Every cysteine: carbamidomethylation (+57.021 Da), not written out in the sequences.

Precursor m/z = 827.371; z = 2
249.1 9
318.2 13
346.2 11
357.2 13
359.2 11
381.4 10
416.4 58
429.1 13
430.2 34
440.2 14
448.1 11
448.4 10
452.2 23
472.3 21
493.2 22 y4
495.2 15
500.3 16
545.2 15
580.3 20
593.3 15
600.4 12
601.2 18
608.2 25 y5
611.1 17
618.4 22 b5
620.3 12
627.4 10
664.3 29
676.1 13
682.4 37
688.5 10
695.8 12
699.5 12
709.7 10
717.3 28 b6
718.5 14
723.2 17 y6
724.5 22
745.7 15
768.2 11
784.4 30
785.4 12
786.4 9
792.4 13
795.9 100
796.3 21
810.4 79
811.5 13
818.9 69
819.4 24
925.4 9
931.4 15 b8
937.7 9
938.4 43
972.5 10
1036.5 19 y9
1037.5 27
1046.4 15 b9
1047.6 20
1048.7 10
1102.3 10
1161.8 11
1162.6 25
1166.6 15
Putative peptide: YTSHEVTIDDAQM(ox)K, confident, 99%
PTMs: oxidation on M13
Chemical formula: C69H108N18O27S
Share of listed intensity explained: 12%
Cleavages seen: 5 of 13
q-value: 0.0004
From protein: EF-hand domain-containing protein (AB1Y20_013672, A0AB34IHZ3)
Residues: 197-210
Order taken from the database: Y1-E5, T7-I8, A11-K14

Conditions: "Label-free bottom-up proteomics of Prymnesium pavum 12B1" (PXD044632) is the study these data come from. In terms of species, the sample is from Prymnesium parvum. The sample: strain: 12B1; material: lyophilized cell pellet; extract: tryptic peptides (urea/SDS lysate). Digested with trypsin. Recorded with CID fragmentation (instrument: Orbitrap Fusion). Expect fragment mass errors of up to 0.5 m/z.